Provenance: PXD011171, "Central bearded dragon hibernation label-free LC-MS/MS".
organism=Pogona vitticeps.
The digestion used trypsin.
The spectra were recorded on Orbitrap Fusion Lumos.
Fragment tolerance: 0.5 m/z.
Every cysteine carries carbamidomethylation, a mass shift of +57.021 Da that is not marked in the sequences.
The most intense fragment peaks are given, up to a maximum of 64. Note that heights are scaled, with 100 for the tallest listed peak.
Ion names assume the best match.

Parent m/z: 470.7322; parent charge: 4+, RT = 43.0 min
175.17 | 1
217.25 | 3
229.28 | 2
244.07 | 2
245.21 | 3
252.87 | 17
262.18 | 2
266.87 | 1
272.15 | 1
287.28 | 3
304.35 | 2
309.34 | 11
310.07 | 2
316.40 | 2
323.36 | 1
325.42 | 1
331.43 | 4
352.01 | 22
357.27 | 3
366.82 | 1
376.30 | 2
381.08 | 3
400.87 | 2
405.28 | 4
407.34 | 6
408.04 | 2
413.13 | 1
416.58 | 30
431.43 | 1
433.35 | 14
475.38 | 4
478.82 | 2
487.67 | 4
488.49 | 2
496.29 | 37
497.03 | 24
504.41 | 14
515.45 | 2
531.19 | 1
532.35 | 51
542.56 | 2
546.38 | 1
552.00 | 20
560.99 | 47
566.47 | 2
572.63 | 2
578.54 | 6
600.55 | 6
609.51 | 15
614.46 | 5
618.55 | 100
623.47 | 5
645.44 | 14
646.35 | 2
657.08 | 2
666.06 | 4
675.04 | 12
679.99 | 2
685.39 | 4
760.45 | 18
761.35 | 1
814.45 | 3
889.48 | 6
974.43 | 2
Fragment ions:
y2: 262.18
y3: 376.30
y4: 475.38
y6++: 352.01
y7++: 416.58
y8++: 496.29
y9++: 560.99
y10++: 618.55
y11++: 675.04
b2: 304.35
b3: 433.35
b3++: 217.25
b4: 532.35
b5: 645.44
b6: 760.45
b7: 889.48
y2-NH3: 245.21
y5-NH3: 614.46
y6-NH3: 685.39
y7-NH3: 814.45
y9-H2O++: 552.00
y10-H2O++: 609.51
b2-NH3: 287.28
a3: 405.28
a4: 504.41
b5 iso1: 646.35
b6 iso1: 761.35
ID: FREVLDECEARVNSR [99%]
Modified residues: only the fixed ones; Molecular formula: C77H126N26O27S; Precursor error: -0.5 ppm; Explained intensity: 77%; Cleavages seen: 11 of 14; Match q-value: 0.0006; From protein: Cytochrome b-c1 complex subunit 6 (UQCRH, A0ABM5G7Q4); Location: 43-57; Neutral mass: 1878.900 Da; Order not fixed by the main ion series: F1-R2, A10-R11, S14-R15